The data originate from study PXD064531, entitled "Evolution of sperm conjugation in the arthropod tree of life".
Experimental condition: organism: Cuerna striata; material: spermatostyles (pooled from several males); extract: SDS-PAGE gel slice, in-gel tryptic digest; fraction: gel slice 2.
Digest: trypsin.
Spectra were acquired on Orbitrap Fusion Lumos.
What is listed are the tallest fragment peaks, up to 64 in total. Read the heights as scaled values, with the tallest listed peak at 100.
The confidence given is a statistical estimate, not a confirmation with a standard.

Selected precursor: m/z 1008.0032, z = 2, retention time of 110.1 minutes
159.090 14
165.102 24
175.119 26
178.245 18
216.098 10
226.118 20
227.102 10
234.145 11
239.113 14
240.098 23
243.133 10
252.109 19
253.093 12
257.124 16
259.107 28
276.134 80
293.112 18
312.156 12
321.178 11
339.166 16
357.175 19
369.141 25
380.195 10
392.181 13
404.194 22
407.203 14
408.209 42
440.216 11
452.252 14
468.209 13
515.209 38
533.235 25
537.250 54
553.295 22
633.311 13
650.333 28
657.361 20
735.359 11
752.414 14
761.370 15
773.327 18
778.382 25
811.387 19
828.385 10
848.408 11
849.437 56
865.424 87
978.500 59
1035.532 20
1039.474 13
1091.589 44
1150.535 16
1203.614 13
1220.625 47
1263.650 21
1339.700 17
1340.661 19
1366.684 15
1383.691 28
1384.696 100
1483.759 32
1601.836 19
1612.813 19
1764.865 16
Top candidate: FQQEVYELLSQIESSSK
Chance of being right: 99%
Mods: none; Theoretical neutral mass: 2013.9895 Da; Explained intensity: 49%; Backbone bonds with an ion: 14 of 16; Measured neutral mass: 2013.992 Da; Order not fixed by the main ion series: F1-Q2, S16-K17
Ions assigned:
234.15  y2
321.18  y3
408.21  y4
537.25  y5
650.33  y6
778.38  y7
865.42  y8
978.50  y9
1091.59  y10
1220.63  y11
1383.69  y12
276.13  b2
404.19  b3
533.24  b4
633.31  y6-17
761.37  y7-17
848.41  y8-17
1203.61  y11-17
1366.68  y12-17
259.11  b2-17
216.10  internal SQ
243.13  internal EL
257.12  internal QQ
293.11  internal YE
339.17  internal QEV-18
357.18  internal QEV
392.18  internal EVY